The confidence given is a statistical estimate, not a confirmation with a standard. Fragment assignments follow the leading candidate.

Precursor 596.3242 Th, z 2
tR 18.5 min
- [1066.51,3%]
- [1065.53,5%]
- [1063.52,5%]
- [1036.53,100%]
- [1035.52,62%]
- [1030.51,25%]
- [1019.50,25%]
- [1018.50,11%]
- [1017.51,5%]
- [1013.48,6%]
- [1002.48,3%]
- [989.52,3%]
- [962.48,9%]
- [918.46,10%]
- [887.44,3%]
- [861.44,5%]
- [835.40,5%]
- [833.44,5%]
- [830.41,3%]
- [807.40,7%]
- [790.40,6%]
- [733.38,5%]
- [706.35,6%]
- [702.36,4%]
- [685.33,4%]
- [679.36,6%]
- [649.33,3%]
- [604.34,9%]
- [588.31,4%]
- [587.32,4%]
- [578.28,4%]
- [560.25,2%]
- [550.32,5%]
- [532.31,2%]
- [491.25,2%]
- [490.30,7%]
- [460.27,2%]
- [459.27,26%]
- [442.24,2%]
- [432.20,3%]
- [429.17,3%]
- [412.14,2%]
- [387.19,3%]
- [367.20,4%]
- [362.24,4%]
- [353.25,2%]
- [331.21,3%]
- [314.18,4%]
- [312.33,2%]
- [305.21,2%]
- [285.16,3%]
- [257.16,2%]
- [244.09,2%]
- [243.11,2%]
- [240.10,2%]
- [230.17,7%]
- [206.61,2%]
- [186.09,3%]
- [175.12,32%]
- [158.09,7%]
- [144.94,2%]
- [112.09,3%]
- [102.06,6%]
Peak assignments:
ion	m/z
y1 +R	175.12
y3 +GV	331.21
y5 +GA	459.27
y6 +E	588.31
y7 +N	702.36
y8 +Q	830.41
b1 +(tmtpro)-G	362.24
b2 +Q	490.30
b3 +N	604.34
b4 +E	733.38
b5 +G	790.40
b6 +A	861.44
b7 +G	918.46
y1-NH3	158.09
y2-NH3	257.16
y3-NH3	314.18
y5-NH3	442.24
y7-NH3	685.33
a6	833.44
p-H2O++	587.32
int. GAG	186.09
int. QNEG	429.17
E immonium	102.06
R-NH3 immonium	112.09
tag ion	305.21
Putative peptide: (tmtpro)-GQNEGAGVR
ID confidence: near certain
Close rivals: -
Modified residues: a TMTpro tag on the N-terminus; Elemental formula: C42[13C]7H83N15[15N]2O17; Monoisotopic mass: 1190.6328 Da; Mass error: +0.8 ppm; Explained intensity: 32%; Cleavages seen: 8 of 8; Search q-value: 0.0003; Protein: Serine/threonine-protein kinase LMTK2 (Lmtk2, Q3TYD6); Position in protein: 770-778; Measured neutral mass: 1190.634 Da; Stretches of unproven order: none

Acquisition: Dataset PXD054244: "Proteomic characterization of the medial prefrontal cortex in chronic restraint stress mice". The sample material stems from Mus musculus. Conditions of this sample: material: medial prefrontal cortex. The peptides result from digestion with trypsin. The peptides were measured on Orbitrap Fusion Lumos.